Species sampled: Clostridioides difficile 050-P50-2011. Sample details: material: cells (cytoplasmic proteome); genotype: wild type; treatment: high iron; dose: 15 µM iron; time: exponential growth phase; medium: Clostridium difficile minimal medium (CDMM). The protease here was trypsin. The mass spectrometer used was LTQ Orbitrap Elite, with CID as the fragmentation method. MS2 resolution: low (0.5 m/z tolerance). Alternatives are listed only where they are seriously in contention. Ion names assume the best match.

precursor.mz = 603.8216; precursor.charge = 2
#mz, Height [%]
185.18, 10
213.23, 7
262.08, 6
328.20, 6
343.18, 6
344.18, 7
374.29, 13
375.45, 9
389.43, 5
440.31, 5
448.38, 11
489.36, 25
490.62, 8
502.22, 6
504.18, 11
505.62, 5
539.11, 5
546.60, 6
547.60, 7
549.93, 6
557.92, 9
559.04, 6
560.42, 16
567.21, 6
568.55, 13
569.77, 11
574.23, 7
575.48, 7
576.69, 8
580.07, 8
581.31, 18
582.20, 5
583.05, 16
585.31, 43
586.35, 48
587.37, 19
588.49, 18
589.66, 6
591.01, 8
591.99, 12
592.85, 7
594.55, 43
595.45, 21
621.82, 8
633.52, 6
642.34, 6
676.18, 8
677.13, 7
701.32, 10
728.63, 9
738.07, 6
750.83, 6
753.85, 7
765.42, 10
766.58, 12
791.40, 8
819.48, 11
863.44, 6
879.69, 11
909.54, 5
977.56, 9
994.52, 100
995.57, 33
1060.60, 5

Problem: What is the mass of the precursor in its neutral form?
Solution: Taking the proton mass 1.00728 off the m/z and then multiplying by 2 gives 1205.629 Da.

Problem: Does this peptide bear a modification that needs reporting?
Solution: No, nothing to report.

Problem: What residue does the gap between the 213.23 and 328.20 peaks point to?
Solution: A residue mass of 115.03, that of aspartate (D), matches the observed gap of 114.97.

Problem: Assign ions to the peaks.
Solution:
ion	m/z
y3 +NLK	374.29
y4 +D	489.36
y6 +YI	765.42
y7++ +N	440.31
y8 +D	994.52
b2 +LV	213.23
b3 +D	328.20
b9	1060.60
y8-NH3	977.56
b6-NH3	701.32
a2	185.18
p-H2O++	594.55
y8 M+1	995.57

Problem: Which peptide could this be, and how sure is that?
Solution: LVDNYIDNLK - almost certain

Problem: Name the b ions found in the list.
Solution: b2, b3 and b9.

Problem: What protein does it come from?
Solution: Cell wall hydrolase (lytG_1, A0AB74R0U8), residues 114 to 123 (other genes whose proteins hold it: 1).

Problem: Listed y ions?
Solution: y3, y4, y6, y7 and y8.

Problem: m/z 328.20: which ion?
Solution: For m/z 328.20, the assignment is b3: the first 3 residues (LVD), charge 1+.